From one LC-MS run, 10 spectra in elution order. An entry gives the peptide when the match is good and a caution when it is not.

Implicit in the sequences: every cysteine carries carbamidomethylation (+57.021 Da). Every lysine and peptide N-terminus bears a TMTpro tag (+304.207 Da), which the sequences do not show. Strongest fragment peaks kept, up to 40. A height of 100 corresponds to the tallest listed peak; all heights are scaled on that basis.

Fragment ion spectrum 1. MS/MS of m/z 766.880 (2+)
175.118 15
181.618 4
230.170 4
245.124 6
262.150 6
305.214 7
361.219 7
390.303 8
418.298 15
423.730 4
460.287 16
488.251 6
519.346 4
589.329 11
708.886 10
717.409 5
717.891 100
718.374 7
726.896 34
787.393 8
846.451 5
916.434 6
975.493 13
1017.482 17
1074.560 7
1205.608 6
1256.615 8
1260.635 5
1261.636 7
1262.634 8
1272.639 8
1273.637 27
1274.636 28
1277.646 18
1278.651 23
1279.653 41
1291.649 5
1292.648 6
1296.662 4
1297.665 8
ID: ITES[Phospho]EEVVSR
Estimated confidence: almost certain
Modified residues: phosphorylation on S4
Bond coverage: 8 of 9
Measured neutral mass: 1531.745 Da
Fragment annotation: y1 = 175.12; y2-NH3 = 245.12; y2 = 262.15; cleaved tag = 305.21; y3 = 361.22; a1 = 390.30; b1 = 418.30; y4 = 460.29; b2 = 519.35; y5 = 589.33; b4-H3PO4 = 717.41; prec-H3PO4²⁺ = 717.89; y6 = 718.37; y7-H3PO4 = 787.39; b5-H3PO4 = 846.45; y8-H3PO4 = 916.43; b6-H3PO4 = 975.49; y9-H3PO4 = 1017.48; b7-H3PO4 = 1074.56

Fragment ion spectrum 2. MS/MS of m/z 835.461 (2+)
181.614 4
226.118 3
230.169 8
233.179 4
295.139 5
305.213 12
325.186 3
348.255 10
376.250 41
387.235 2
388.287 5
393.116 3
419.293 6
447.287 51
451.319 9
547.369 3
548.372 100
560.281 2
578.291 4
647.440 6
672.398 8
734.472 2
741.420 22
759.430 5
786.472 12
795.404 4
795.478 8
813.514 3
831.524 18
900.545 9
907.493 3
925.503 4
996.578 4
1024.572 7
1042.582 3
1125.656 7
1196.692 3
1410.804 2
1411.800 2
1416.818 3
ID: AAPQS[Phospho]PSVPK
Estimated confidence: almost certain
Modified residues: phosphorylation on S5
Bond coverage: 8 of 9
Measured neutral mass: 1668.907 Da
Fragment annotation: internal PQ = 226.12; cleaved tag = 305.21; a1 = 348.26; b1 = 376.25; internal PQS[Phospho] = 393.12; a2 = 419.29; b2 = 447.29; y1 = 451.32; y2 = 548.37; y3 = 647.44; b4 = 672.40; y4 = 734.47; b5-H3PO4 = 741.42; prec-H3PO4²⁺ = 786.47; y5-H2O = 813.51; y5 = 831.52; y6-H3PO4 = 900.55; b7-H3PO4 = 925.50; b8-H3PO4 = 1024.57; y8-H3PO4 = 1125.66; y9-H3PO4 = 1196.69

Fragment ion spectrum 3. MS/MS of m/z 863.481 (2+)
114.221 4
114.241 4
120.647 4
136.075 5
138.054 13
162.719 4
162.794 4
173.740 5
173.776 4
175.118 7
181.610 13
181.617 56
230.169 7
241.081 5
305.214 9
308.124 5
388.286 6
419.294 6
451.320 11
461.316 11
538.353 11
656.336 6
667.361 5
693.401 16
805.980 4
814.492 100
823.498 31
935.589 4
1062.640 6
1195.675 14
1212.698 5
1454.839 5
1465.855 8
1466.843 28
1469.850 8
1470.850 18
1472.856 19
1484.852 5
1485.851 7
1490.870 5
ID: RYS[Phospho]LGQVSK
Estimated confidence: almost certain
Modified residues: phosphorylation on S3
Bond coverage: 4 of 8
Measured neutral mass: 1724.947 Da
Fragment annotation: imm Y = 136.08; cleaved tag = 305.21; y1 = 451.32; b1 = 461.32; y2 = 538.35; b3-H3PO4 = 693.40; prec-H3PO4²⁺ = 814.49; y6 = 935.59

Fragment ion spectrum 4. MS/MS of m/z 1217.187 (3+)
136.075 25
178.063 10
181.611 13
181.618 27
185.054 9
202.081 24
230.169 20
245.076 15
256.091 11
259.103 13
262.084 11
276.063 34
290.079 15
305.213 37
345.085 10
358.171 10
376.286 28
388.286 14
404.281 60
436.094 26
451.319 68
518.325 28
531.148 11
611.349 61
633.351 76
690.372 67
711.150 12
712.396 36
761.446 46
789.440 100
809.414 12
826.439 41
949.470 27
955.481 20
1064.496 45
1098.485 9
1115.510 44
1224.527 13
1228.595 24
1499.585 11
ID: VNDGVCDCCDGTDEYNSGVICENTCK
Estimated confidence: almost certain
Modified residues: only the fixed ones
Bond coverage: 16 of 25
Measured neutral mass: 3648.539 Da
Fragment annotation: imm Y = 136.08; internal NS = 202.08; internal DE = 245.08; internal NSG = 259.10; internal TC = 262.08; internal CD = 276.06; internal CE = 290.08; cleaved tag = 305.21; internal NSGV = 358.17; a1 = 376.29; b1 = 404.28; internal CDC = 436.09; y1 = 451.32; b2 = 518.33; y2 = 611.35; b3 = 633.35; b4 = 690.37; y3 = 712.40; a5 = 761.45; b5 = 789.44; y4-NH3 = 809.41; y4 = 826.44; b6 = 949.47; y5 = 955.48; b7 = 1064.50; y6-NH3 = 1098.49; y6 = 1115.51; b8 = 1224.53; y7 = 1228.60; b10 = 1499.59

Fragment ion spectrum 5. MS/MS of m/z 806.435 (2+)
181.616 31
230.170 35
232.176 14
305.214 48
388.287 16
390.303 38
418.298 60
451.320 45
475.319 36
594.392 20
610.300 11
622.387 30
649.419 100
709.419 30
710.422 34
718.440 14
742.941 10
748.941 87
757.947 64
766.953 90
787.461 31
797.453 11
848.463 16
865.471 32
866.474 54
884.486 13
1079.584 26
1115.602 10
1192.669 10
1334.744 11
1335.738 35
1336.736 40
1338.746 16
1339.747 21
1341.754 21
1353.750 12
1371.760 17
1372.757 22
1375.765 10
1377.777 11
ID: LGFSSS[Phospho]PTK
Estimated confidence: highly likely
Close rivals: LGFSS[Phospho]SPTK (less likely)
Positional isomers that this scan does not fully resolve.
Modified residues: phosphorylation on S6
Bond coverage: 6 of 8
Measured neutral mass: 1610.855 Da
Fragment annotation (first sequence): cleaved tag = 305.21; a1 = 390.30; b1 = 418.30; y1 = 451.32; b2 = 475.32; a3 = 594.39; b3 = 622.39; y3 = 649.42; b4 = 709.42; y4-H3PO4 = 718.44; b6-H3PO4 = 865.47

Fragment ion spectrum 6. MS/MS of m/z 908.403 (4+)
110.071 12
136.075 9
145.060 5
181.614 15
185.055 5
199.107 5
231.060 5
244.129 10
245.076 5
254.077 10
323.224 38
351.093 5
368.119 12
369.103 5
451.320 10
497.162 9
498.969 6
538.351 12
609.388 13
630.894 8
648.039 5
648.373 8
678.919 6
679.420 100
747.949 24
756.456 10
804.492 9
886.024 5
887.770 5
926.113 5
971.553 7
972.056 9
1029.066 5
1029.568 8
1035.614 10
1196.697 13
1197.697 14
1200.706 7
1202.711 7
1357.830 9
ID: SGVS[Phospho]SDNEDDDDEEDGNYLHPSLFASK
Estimated confidence: less likely
Close rivals: SGVSS[Phospho]DNEDDDDEEDGNYLHPSLFASK (less likely); SGVSSDNEDDDDEEDGNYLHPS[Phospho]LFASK (less likely); S[Phospho]GVSSDNEDDDDEEDGNYLHPSLFASK (less likely)
Positional isomers that this scan does not fully resolve.
Measured neutral mass: 3629.583 Da
Fragment annotation (first sequence): imm H = 110.07; imm Y = 136.08; y1 = 451.32; y2 = 538.35; y3 = 609.39; y4 = 756.46; y7-H2O = 1035.61

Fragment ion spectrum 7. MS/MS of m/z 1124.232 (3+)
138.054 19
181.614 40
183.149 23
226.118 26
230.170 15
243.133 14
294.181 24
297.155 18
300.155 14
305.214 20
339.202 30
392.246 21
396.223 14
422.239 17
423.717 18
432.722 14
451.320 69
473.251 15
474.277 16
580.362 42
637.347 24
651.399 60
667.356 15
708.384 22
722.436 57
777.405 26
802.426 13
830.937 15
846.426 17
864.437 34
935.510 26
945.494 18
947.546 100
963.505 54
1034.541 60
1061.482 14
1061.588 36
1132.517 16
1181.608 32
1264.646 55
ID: SSGTAS[Phospho]SVAFT[Phospho]PLQGLEIVNPQAAEK
Estimated confidence: more likely than not
Close rivals: SSGTASS[Phospho]VAFT[Phospho]PLQGLEIVNPQAAEK (less likely)
Positional isomers that this scan does not fully resolve.
Measured neutral mass: 3369.674 Da
Fragment annotation (first sequence): internal PQ = 226.12; internal LE = 243.13; internal PQA = 297.16; internal GLE = 300.16; cleaved tag = 305.21; internal PLQ = 339.20; b1 = 392.25; internal PLQG = 396.22; y1 = 451.32; y6²⁺ = 474.28; y2 = 580.36; b4 = 637.35; y3 = 651.40; b5 = 708.38; y4 = 722.44; b6-H3PO4 = 777.41; b7-H3PO4 = 864.44; y6 = 947.55; b8-H3PO4 = 963.51; b9-H3PO4 = 1034.54; b8 = 1061.48; y7 = 1061.59; b9 = 1132.52; b10-H3PO4 = 1181.61

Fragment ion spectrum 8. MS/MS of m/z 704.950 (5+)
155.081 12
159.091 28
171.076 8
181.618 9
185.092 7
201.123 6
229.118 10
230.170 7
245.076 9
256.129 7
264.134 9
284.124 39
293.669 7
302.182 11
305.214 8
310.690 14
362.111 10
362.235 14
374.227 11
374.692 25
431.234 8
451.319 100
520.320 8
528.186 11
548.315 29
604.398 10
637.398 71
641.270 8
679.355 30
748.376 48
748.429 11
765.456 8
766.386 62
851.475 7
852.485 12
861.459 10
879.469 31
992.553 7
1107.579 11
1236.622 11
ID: GWMSILDEPGEPPS[Phospho]PSLTTTSTSQWK
Estimated confidence: about even
Close rivals: GWMSILDEPGEPPSPSLTTTS[Phospho]TSQWK (less likely); GWMSILDEPGEPPSPS[Phospho]LTTTSTSQWK (less likely); GWMSILDEPGEPPSPSLTTT[Phospho]STSQWK (less likely)
Positional isomers that this scan does not fully resolve.
Measured neutral mass: 3519.714 Da
Fragment annotation (first sequence): internal PG = 155.08; imm W = 159.09; internal PS = 185.09; internal SI = 201.12; internal LD = 229.12; internal DE = 245.08; internal EPG = 284.12; cleaved tag = 305.21; y2-NH3²⁺ = 310.69; internal PPS[Phospho] = 362.11; b1 = 362.24; y1 = 451.32; a2 = 520.32; b2 = 548.32; y2 = 637.40; b3 = 679.36; b4-H2O = 748.38; y3-NH3 = 748.43; y3 = 765.46; b4 = 766.39; a5 = 851.48; y4 = 852.49; b5-H2O = 861.46; b5 = 879.47; b6 = 992.55; b7 = 1107.58; b8 = 1236.62

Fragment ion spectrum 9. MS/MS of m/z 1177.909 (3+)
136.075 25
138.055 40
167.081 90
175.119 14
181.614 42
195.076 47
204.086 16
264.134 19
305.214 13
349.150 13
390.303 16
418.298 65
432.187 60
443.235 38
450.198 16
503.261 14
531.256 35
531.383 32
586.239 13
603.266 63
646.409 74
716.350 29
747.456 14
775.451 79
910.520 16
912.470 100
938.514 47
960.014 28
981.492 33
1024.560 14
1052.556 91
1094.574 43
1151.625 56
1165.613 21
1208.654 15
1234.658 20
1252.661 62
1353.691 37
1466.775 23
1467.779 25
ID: LLDEYNVTPS[Phospho]PPGTVLTSALS[Phospho]PVICGPNR
Estimated confidence: more likely than not
Close rivals: LLDEYNVT[Phospho]PSPPGTVLTSALS[Phospho]PVICGPNR (less likely); LLDEYNVTPSPPGT[Phospho]VLTSALS[Phospho]PVICGPNR (less likely)
Positional isomers that this scan does not fully resolve.
Measured neutral mass: 3530.705 Da
Fragment annotation (first sequence): imm Y = 136.08; y1 = 175.12; cleaved tag = 305.21; a1 = 390.30; b1 = 418.30; y4 = 443.24; b2 = 531.38; y5-NH3 = 586.24; y5 = 603.27; b3 = 646.41; y6 = 716.35; a4 = 747.46; b4 = 775.45; a5 = 910.52; y8 = 912.47; b5 = 938.51; y9-H3PO4 = 981.49; a6 = 1024.56; b6 = 1052.56; y10-H3PO4 = 1094.57; b7 = 1151.63; y11-H3PO4 = 1165.61; b8-H2O = 1234.66; y13-H3PO4 = 1353.69; y14-H3PO4 = 1466.78; y14-H3PO4 13C = 1467.78

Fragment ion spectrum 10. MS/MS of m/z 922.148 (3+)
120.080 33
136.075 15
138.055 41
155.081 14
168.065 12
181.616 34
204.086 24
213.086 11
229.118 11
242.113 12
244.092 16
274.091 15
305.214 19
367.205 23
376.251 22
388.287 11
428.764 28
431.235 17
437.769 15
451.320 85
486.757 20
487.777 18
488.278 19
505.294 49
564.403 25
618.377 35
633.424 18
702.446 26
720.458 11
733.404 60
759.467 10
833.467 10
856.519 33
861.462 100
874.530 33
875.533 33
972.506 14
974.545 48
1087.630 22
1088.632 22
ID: AELDQLLSGFGLEDPGSS[Phospho]LK
Estimated confidence: highly likely
Close rivals: AELDQLLSGFGLEDPGS[Phospho]SLK (less likely)
Positional isomers that this scan does not fully resolve.
Modified residues: phosphorylation on S18
Bond coverage: 10 of 19
Measured neutral mass: 2763.422 Da
Fragment annotation (first sequence): imm F = 120.08; internal PG = 155.08; internal DP = 213.09; internal LD = 229.12; internal PGS = 242.11; internal DQ = 244.09; cleaved tag = 305.21; b1 = 376.25; y6-H3PO4²⁺ = 437.77; y1 = 451.32; y6²⁺ = 486.76; b2 = 505.29; y2 = 564.40; b3 = 618.38; y3-H3PO4 = 633.42; y4-H3PO4 = 720.46; b4 = 733.40; a5 = 833.47; b5 = 861.46; y6-H3PO4 = 874.53; y6-H3PO4 13C = 875.53; y6 = 972.51; b6 = 974.55; b7 = 1087.63; b7 13C = 1088.63

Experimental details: The biological source of the sample is Homo sapiens. Digestion enzyme: trypsin. Mass spectrometer: Orbitrap Eclipse. Fragmentation method: HCD.